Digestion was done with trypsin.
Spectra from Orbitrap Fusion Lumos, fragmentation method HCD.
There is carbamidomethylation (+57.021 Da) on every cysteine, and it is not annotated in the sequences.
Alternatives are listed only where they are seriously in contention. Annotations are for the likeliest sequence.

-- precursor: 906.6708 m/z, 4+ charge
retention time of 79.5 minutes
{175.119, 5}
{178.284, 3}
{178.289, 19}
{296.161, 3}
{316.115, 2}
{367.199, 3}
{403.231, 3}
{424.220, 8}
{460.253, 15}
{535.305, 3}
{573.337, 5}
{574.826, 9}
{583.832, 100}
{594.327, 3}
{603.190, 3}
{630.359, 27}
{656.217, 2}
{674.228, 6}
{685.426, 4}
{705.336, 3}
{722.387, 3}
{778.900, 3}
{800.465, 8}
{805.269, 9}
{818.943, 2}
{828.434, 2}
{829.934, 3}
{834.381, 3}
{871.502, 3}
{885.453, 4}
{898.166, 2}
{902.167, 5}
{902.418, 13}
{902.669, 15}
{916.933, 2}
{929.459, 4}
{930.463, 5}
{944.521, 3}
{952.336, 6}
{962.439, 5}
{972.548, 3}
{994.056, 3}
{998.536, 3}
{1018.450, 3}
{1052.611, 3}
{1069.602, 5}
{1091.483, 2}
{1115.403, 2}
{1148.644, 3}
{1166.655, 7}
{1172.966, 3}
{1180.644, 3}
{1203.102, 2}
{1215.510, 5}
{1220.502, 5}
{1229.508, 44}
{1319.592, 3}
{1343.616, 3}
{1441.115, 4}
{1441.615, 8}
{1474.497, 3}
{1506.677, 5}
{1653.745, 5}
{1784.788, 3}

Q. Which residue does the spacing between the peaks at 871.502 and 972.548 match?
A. The interval measures 101.046 and matches threonine (T), residue mass 101.048.

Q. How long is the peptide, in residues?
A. A total of 34 residues.

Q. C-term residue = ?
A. That is arginine (R).

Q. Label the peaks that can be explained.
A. 175.12 y1, 296.16 int PPT, 316.12 int DEA, 367.20 int PPTA, 403.23 y3, 424.22 int PPTAG, 460.25 y4, 535.31 y11^2+, 573.34 y5, 574.83 y12-18^2+, 583.83 y12^2+, 603.19 b6, 630.36 y6, 656.22 b7-18, 674.23 b7, 800.47 y8, 805.27 b8, 871.50 y9, 902.17 precursor-18^4+, 902.42 precursor-17^4+, 902.67 precursor-17^4+ iso1, 944.52 y19^2+, 952.34 b9, 972.55 y10, 994.06 y20^2+, 1069.60 y11, 1115.40 b10, 1148.64 y12-18, 1166.66 y12, 1172.97 b21^2+, 1220.50 b22-18^2+, 1229.51 b22^2+, 1441.12 b27^2+, 1441.62 b27^2+ iso1, 1474.50 b13

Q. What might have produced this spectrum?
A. DAGDDEAMFYDEDYVTALEHGLPPTAGLGIGIDR [confident, 99%]